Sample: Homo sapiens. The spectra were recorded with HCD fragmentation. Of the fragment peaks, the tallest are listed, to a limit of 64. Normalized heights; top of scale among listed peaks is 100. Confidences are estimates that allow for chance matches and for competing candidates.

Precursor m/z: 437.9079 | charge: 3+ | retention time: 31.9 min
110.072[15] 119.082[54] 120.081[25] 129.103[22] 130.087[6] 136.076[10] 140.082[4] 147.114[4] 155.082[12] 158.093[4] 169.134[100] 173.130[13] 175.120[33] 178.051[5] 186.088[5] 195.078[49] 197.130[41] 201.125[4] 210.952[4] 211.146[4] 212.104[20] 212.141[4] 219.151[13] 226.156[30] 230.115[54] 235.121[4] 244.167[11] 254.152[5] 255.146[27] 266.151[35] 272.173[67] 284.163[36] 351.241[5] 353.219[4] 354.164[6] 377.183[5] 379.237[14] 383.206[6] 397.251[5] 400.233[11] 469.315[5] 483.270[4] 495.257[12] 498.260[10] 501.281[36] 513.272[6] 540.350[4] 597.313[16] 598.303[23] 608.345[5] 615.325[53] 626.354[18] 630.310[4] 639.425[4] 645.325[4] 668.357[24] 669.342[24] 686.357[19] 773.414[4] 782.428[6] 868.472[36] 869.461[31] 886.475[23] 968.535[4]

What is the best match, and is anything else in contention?
1. TQPVSLANTQPR: secure, 99%

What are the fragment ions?
158.093: y1-NH3; 169.134: int. PV-CO; 173.130: int. SL-CO; 175.120: y1; 186.088: int. AN; 197.130: int. PV; 201.125: int. SL; 212.104: b2-H2O; 230.115: b2; 255.146: y2-NH3; 266.151: int. PVS-H2O; 272.173: y2; 284.163: int. PVS; 383.206: y3-NH3; 400.233: y3; 483.270: y4-H2O; 495.257: b5-H2O; 501.281: y4; 513.272: b5; 597.313: y5-H2O; 598.303: y5-NH3; 608.345: b6-H2O; 615.325: y5; 626.354: b6; 668.357: y6-H2O; 686.357: y6; 868.472: y8-H2O; 886.475: y8

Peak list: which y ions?
y1, y2, y3, y4, y5, y6 and y8.

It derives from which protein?
Zyxin (ZYX, Q15942), residues 242 to 253.

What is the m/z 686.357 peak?
Ion: y6. m/z: 686.357. Corresponds to the last 6 residues (ANTQPR), charge 1+.

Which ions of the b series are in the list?
b2, b5 and b6.